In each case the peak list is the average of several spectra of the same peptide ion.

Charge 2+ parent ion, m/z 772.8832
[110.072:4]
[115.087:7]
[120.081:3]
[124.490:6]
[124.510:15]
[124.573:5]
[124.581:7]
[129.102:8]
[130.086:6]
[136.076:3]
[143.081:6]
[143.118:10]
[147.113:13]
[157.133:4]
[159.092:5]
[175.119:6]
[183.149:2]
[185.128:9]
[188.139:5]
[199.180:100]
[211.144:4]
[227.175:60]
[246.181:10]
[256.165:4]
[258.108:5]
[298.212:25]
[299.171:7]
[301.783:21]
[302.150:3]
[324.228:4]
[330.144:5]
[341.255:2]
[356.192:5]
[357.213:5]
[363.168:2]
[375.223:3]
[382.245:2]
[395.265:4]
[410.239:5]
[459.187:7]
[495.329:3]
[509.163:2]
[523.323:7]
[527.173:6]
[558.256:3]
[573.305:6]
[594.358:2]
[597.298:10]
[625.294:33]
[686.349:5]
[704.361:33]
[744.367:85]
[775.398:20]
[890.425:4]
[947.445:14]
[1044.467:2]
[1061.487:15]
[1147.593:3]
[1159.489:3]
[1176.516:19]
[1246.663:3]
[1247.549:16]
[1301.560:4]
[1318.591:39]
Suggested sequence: IIAADNGDAW(co2)VEVK
Probability: 99%
Lower-ranked matches: -
Mods: carboxylation on W10
Formula: C68H105N17O24
Bond coverage: 11 of 13
From protein: Chaperone protein DnaK (dnaK, P0A6Y8)
Position in protein: 93-106
Organism: Escherichia coli
Ions assigned:
115.087: int(AA-28)
129.102: y1-18
130.086: y1-17
143.081: int(AA)
147.113: y1
157.133: int(IA-28)
159.092: imm. W
185.128: int(IA)
199.180: a2
227.175: b2
246.181: y2
256.165: int(IAA)
258.108: int(AAD)
298.212: b3
302.150: int(W(co2)V-28)
330.144: int(W(co2)V)
357.213: y3-18
375.223: y3
459.187: int(W(co2)VE)
558.256: int(W(co2)VEV)
686.349: y5-18
704.361: y5
775.398: y6
890.425: y7
947.445: y8
1044.467: y9-17
1061.487: y9
1159.489: y10-17
1176.516: y10
1247.549: y11
1301.560: y12-17
1318.591: y12

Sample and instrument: Organism of origin: Escherichia coli. Fragmentation mode: HCD.